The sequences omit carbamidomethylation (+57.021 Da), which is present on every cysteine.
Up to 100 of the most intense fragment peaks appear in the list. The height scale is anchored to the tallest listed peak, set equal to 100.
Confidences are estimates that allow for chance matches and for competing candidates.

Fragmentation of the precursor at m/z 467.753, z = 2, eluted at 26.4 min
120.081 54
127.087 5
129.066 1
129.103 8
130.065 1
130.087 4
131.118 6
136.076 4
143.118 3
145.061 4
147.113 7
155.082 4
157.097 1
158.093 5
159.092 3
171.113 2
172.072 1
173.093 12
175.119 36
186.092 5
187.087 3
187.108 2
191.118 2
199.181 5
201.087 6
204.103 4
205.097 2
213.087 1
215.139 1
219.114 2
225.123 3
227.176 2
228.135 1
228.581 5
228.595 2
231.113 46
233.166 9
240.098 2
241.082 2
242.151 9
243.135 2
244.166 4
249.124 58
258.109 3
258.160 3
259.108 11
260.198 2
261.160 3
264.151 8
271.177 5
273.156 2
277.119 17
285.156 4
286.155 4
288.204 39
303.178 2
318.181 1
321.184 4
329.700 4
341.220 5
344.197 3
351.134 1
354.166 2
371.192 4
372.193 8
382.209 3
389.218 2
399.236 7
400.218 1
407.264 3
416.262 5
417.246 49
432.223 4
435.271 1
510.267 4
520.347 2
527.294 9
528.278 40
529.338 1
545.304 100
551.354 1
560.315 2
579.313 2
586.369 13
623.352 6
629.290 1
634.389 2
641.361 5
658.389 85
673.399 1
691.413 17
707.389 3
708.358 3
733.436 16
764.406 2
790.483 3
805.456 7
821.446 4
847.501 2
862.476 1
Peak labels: 120.08 imm. F | 158.09 y1-17 | 175.12 y1 | 215.14 EL-28 internal | 225.12 EL-18 internal | 233.17 FL-28 internal | 240.10 QE-18 internal | 242.15 LQ internal | 243.14 EL internal | 249.12 a2 | 258.11 QE internal | 259.11 b2-18 | 261.16 FL internal | 264.15 y4-18(2+) | 271.18 y2-17 | 273.16 y4(2+) | 277.12 b2 | 288.20 y2 | 321.18 y5-17(2+) | 329.70 y5(2+) | 371.19 LQE internal | 372.19 b3-18 | 389.22 FLQ internal | 399.24 y3-18 | 400.22 y3-17 | 417.25 y3 | 527.29 y4-18 | 528.28 y4-17 | 545.30 y4 | 629.29 b5-18 | 641.36 y5-17 | 658.39 y5 | 805.46 y6
Proposed peptide: EFLQELR (99%)
Modifications: none
Chemical formula: C42H67N11O13
Theoretical neutral mass: 933.4920 Da
Matched intensity: 67%
Cleavages seen: 6 of 6
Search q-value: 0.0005
Observed mass: 933.491 Da
Residues the ladder does not order: none

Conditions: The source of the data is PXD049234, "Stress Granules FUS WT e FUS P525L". Sample origin: Homo sapiens. The sample: material: stress granule immunoprecipitate; genotype: FUS P525L; treatment: anti-GFP pull-down (GFP-G3BP1); stress: sodium arsenite 0.5 mM. The enzyme used for digestion was trypsin. For these measurements the instrument was Orbitrap Exploris 480 and fragmentation was done by HCD.